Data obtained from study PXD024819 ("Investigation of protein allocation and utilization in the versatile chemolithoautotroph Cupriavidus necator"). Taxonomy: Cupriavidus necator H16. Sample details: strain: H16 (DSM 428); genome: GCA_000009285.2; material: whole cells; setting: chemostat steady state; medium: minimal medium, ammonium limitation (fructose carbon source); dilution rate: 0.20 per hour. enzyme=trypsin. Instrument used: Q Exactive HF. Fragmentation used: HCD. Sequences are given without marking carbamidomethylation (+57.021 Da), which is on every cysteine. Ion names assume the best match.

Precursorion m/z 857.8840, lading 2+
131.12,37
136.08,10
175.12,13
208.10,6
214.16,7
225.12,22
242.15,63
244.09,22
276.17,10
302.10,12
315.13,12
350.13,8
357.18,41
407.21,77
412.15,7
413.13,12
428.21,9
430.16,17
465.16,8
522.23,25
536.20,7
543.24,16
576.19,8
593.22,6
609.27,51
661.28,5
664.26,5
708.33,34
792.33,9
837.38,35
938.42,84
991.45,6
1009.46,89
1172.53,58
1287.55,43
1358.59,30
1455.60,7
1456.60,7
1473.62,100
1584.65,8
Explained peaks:
mz,ion
136.08,Imm-Y
175.12,y1
214.16,a2
225.12,b2-NH3
242.15,b2
244.09,internal QD
276.17,y2
302.10,internal DAD
315.13,internal QDA
350.13,internal ADY
357.18,b3
407.21,y3
428.21,b4
430.16,internal QDAD
465.16,internal DADY
522.23,y4
543.24,b5
609.27,y5
708.33,y6
792.33,y14-H2O^2+
837.38,y7
938.42,y8
991.45,y9-H2O
1009.46,y9
1172.53,y10
1287.55,y11
1358.59,y12
1455.60,y13-H2O
1456.60,y13-NH3
1473.62,y13
1584.65,y14-NH3
Call: IQDADYATEVSN[Deamidated]MTR
Assignment confidence: very high
Modifications: deamidation on N12 | Precursor mass error: +1.1 ppm | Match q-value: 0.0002 | Precursor neutral mass: 1713.753 Da